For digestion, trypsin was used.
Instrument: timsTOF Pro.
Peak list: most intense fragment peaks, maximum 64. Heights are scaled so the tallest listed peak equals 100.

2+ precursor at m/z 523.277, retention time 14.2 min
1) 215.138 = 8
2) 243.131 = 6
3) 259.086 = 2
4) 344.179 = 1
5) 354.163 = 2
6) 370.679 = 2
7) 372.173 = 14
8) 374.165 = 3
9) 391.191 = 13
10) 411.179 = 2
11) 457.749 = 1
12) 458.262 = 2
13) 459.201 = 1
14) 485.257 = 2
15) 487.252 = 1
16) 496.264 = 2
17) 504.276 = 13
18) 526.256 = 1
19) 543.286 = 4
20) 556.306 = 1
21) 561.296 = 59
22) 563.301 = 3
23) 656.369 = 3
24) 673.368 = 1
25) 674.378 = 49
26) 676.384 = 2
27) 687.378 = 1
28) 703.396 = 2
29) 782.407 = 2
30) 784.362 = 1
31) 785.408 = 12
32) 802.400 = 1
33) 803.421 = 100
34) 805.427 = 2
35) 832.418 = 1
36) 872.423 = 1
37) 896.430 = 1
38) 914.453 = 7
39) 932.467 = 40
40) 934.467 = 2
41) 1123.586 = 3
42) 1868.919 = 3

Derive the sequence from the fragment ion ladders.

For precursor m/z 523.277 and charge 2+: neutral mass 1044.539 Da.

y series from the C-terminal end, starting value H2O + H+ (19.018):
y 391.191: +372.173 = perhaps W + W
y 504.276: +113.085 = L/I
y 561.296: +57.020 = G
y 674.378: +113.082 = L/I
y 803.421: +129.043 = E
y 932.467: +129.046 = E
End of the y ladder to MH+: 113.08 = L/I

b ladder (N-terminus first), start = proton (1.007):
b2 243.131: +242.124 = possibly E + L/I, or K + N (order not shown)
b3 372.173: +129.042 = E
b4 485.257: +113.084 = L/I

These steps get as far as LEELGL<372.173>, leaving the gaps open. Read L as L or I.

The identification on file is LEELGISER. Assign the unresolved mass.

Gap 372.173 -> SER (372.176)
The peptide's calculated mass is 1044.545 Da.

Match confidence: 99%
Interpreted peaks: a2 215.138, b2 243.131, a3 344.179, b3-H2O 354.163, b3 372.173, y3-NH3 374.165, y3 391.191, b4 485.257, y4-NH3 487.252, y4 504.276, y5-H2O 543.286, y5 561.296, y6-H2O 656.369, y6 674.378, y7-H2O 785.408, y7 803.421, y8-H2O 914.453, y8 932.467